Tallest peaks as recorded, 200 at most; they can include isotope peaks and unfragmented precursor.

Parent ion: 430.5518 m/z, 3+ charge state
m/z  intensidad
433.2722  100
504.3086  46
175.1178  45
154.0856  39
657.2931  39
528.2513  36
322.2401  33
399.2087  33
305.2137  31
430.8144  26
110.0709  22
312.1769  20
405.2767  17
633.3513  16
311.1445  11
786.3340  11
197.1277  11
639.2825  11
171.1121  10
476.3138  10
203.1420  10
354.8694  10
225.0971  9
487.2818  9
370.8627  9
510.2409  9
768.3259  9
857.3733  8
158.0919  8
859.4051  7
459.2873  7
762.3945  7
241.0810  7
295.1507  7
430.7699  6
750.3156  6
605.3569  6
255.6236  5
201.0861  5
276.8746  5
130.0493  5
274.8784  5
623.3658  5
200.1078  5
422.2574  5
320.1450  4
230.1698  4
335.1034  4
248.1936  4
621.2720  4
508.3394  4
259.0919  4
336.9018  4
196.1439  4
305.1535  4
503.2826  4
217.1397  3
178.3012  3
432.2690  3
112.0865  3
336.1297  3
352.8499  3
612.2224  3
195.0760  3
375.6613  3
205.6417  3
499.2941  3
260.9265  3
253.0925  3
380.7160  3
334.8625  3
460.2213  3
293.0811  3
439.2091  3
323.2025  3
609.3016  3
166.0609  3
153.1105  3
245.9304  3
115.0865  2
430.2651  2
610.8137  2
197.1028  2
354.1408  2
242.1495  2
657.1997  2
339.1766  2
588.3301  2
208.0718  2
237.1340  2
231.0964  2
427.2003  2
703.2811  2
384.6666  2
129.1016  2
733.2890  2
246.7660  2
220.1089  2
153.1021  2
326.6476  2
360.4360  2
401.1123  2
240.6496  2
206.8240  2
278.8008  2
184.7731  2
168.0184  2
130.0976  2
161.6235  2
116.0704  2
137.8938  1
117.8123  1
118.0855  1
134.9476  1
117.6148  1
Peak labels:
175.12  y1
312.18  y2
399.21  y3
200.11  y3++
528.25  y4
657.29  y5
786.33  y6
857.37  y7
433.27  b1
504.31  b2
633.35  b3
762.39  b4
158.09  y1-NH3
295.15  y2-NH3
510.24  y4-H2O
255.62  y4-H2O++
639.28  y5-H2O
320.15  y5-H2O++
768.33  y6-H2O
384.67  y6-H2O++
487.28  b2-NH3
405.28  a1
476.31  a2
605.36  a3
197.10  int(SH-CO)
201.09  int(AE)
225.10  int(SH)
231.10  int(EE-CO)
241.08  int(EE-H2O)
259.09  int(EE)
336.13  int(ESH-H2O)
354.14  int(ESH)
110.07  Imm-H
112.09  Imm-R-NH3
305.21  intact tag
Possible peptides: {"[TMTpro]-QAEEESHR": "almost certain, 99%"}
Modifications: a TMTpro tag on the N-terminus
Elemental formula: C46[13C]7H85N15[15N]2O20
Calculated mass: 1288.6332 Da
Precursor mass error: +0.3 ppm
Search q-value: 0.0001
Source protein: Deoxynucleotidyltransferase terminal-interacting protein 1 (Dnttip1, Q99LB0)
Order taken from the database: none

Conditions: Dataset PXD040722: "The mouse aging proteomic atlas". Sample: Mus musculus. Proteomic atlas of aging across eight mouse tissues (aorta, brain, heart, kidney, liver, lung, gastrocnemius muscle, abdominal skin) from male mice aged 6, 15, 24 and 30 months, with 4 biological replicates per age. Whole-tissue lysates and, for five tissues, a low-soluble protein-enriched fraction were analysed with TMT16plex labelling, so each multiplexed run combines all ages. Sample conditions: strain: C57BL/6J; genotype: wild type; mixed in run: ages 6, 15, 24 and 30 months. Protein digestion was performed with trypsin. These spectra were measured on Orbitrap Fusion Lumos.